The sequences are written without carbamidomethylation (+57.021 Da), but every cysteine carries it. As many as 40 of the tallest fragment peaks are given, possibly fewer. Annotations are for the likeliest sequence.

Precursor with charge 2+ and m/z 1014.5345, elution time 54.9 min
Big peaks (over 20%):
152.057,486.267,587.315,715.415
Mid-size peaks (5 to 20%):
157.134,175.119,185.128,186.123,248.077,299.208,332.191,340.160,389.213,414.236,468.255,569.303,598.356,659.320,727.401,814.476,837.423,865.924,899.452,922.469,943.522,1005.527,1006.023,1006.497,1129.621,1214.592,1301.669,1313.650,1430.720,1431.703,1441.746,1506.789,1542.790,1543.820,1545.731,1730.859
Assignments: 332.19 = y3+ | 389.21 = y4+ | 486.27 = y5+ | 587.32 = y6+ | 715.42 = y7+ | 814.48 = y8+ | 943.52 = y9+ | 1129.62 = y11+ | 1301.67 = y13+ | 1430.72 = y14+ | 1545.73 = y15+ | 837.42 = y16++ | 1730.86 = y17+ | 865.92 = y17++ | 922.47 = y18++ | 185.13 = b2+ | 598.36 = b6+ | 727.40 = b7+ | 899.45 = b9+ | 1214.59 = b12+ | 1313.65 = b13+ | 1441.75 = b14+ | 1542.79 = b15+ | 569.30 = y6-H2O+ | 157.13 = a2+ | 1005.53 = precursor-H2O++ | 1006.02 = precursor-NH3++ | 186.12 = internal GK | 299.21 = internal IGK | 340.16 = internal PGGQ | 414.24 = internal IGKD
Ranked matches: {"ALIGKDEGDSVEVKTPGGQK": "confident"}
PTMs: none
Formula: C86H146N24O32
Source protein: Transcription elongation factor GreA (greA, Q5LXA4)
Location: 127-146
Precursor neutral mass: 2027.054 Da

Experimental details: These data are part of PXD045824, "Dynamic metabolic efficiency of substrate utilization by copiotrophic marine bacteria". Species listed for the study: Alteromonas macleodii and Ruegeria pomeroyi DSS-3. Sample details: strain: DSS-3; material: cells; medium: glucose + acetate. Protease for the digest: trypsin. Instrument of acquisition: Orbitrap Fusion.